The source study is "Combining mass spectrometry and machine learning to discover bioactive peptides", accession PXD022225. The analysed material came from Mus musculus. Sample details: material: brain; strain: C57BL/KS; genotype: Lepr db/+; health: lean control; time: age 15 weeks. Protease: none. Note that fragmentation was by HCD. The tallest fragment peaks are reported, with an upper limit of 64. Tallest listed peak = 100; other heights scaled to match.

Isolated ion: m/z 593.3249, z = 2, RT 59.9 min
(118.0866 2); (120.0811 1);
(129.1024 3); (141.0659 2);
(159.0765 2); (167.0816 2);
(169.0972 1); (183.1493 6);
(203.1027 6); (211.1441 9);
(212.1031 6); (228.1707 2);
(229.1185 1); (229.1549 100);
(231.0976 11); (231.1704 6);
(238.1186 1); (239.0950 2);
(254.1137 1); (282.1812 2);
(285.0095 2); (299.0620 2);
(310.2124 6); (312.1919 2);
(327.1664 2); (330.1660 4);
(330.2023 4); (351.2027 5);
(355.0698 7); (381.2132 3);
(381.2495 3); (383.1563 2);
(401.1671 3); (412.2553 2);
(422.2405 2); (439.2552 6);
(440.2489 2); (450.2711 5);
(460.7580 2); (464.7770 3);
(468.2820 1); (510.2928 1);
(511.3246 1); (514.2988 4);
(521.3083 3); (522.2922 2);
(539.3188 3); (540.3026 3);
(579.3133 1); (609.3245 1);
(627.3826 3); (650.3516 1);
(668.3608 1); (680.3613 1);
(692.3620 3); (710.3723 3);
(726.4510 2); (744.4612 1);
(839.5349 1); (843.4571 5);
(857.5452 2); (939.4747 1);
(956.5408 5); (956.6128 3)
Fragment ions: y2 = 229.1549, y3 = 330.2023, b2 = 159.0765, b4 = 327.1664, b5 = 440.2489, b6 = 539.3188, b7 = 668.3608, y2-H2O = 211.1441, y3-H2O = 312.1919, b2-H2O = 141.0659, b3-H2O = 212.1031, b5-H2O = 422.2405, b6-H2O = 521.3083, b7-H2O = 650.3516, b10-H2O = 939.4747, a5 = 412.2553, a6 = 511.3246, AP internal = 169.0972, ET-CO internal = 203.1027, VE internal = 229.1185, ET internal = 231.0976, APL internal = 282.1812, PLV internal = 310.2124, VET internal = 330.1660, APLV internal = 381.2495, PLVE internal = 439.2552, PLVET internal = 540.3026
Best candidate: ASAPLVETSTPL, firm, 99%
PTMs: none
Chemical formula: C52H88N12O19
Precursor mass error: +5.4 ppm
Matched intensity: 66%
Bond coverage: 7 of 11
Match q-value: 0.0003
Protein match: ProSAAS (Pcsk1n, Q9QXV0)
Neutral mass: 1184.635 Da